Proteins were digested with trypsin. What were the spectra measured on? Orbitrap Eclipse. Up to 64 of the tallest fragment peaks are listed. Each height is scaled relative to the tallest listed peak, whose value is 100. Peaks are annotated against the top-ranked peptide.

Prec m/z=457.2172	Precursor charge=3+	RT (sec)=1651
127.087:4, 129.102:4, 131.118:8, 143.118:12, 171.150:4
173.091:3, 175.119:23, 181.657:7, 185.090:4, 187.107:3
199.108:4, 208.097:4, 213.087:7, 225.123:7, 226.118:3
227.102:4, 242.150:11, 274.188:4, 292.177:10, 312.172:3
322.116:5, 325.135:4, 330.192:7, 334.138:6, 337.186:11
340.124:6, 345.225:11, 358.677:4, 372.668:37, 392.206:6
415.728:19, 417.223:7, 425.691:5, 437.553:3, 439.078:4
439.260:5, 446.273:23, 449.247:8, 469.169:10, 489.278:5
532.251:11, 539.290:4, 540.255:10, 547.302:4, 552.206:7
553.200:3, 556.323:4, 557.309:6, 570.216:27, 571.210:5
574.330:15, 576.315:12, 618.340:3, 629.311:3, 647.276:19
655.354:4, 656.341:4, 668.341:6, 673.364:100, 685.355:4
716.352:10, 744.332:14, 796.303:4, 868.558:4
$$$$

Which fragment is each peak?
175.119 y1, 274.188 y2, 322.116 b3-H2O, 325.135 b6-H2O²⁺, 334.138 b6²⁺, 340.124 b3, 345.225 y3, 392.206 y7-NH3²⁺, 446.273 y4, 469.169 b4, 552.206 b5-H2O, 556.323 y5-H2O, 557.309 y5-NH3, 570.216 b5, 574.330 y5, 685.355 y6-H2O, 796.303 b7

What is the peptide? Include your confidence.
{"DSHETPEQTAVR": "almost certain, 99%"}